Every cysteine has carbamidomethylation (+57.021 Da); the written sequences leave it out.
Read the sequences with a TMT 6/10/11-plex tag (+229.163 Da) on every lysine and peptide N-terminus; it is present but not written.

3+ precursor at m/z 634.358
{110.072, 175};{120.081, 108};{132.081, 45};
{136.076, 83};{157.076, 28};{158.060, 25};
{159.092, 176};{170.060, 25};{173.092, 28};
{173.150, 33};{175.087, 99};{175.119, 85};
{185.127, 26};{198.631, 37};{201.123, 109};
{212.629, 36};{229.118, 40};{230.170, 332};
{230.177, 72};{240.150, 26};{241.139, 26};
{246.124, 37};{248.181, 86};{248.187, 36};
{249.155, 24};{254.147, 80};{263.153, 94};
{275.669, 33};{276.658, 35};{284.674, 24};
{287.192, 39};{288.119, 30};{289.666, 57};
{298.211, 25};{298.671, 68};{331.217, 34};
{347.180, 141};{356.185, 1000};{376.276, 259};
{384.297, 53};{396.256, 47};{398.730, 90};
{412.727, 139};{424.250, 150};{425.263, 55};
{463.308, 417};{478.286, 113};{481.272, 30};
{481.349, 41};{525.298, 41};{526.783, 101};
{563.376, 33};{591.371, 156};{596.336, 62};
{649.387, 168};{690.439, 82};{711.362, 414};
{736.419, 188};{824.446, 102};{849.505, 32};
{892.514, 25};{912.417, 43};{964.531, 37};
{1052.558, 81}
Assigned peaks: {"376.276": "y1", "463.308": "y2", "649.387": "y3", "736.419": "y4", "849.505": "y5", "964.531": "y6", "287.192": "b1", "424.250": "b2", "212.629": "b2^2+", "525.298": "b3", "263.153": "b3^2+", "596.336": "b4", "298.671": "b4^2+", "711.362": "b5", "356.185": "b5^2+", "824.446": "b6", "412.727": "b6^2+", "1052.558": "b8", "526.783": "b8^2+", "254.147": "b3-18^2+", "289.666": "b4-18^2+", "347.180": "b5-18^2+", "396.256": "a2", "173.092": "int(TA)", "201.123": "int(LS)", "229.118": "int(DL)", "288.119": "int(TAD)", "110.072": "H immonium", "159.092": "W immonium", "230.170": "intact tag"}
Best hit: GHTADLLDLSWSK
Match confidence: 0.99
Formula: C80[13C]8H139N19[15N]2O25
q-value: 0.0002
Taxon: Homo sapiens
Precursor neutral mass: 1900.052 Da
Stretches of unproven order: none

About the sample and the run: The sample under study is from Homo sapiens. Recorded for this sample: run type: fraction series; material: cells; fraction: 5. Enzyme used for proteolysis: trypsin. Which instrument and fragmentation? Q Exactive HF and HCD.